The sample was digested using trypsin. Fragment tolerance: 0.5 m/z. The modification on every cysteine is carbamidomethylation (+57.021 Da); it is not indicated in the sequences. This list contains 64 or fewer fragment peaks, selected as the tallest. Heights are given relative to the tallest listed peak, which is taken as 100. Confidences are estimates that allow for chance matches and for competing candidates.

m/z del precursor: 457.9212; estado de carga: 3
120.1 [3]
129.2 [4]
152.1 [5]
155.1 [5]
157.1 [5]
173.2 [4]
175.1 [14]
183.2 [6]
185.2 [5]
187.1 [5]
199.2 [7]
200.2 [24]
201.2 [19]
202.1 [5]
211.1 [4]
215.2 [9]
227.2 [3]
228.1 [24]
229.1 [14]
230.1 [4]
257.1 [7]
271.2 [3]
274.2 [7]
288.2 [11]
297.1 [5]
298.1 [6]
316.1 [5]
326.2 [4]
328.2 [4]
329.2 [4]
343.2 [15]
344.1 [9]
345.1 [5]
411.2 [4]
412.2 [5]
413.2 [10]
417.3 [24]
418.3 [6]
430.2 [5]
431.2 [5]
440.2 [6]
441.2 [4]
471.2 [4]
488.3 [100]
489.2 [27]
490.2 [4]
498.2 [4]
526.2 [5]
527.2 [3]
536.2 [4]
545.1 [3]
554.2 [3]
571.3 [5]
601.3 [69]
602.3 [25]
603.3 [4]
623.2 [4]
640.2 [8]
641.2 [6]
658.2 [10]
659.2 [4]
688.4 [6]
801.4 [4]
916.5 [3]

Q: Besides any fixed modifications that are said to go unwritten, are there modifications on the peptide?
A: The answer is no.

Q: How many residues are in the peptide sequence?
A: Its length is 13 residues.

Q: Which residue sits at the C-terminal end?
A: Arginine, i.e. R.

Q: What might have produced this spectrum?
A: GGETSLIIPSLER, probability 98%

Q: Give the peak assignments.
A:
175.1: y1
417.3: y3
601.3: y5
545.1: b6
157.1: y1-H2O
640.2: b7-H2O
658.2: b7 or y12++
418.3: y3 iso1
602.3: y5 iso1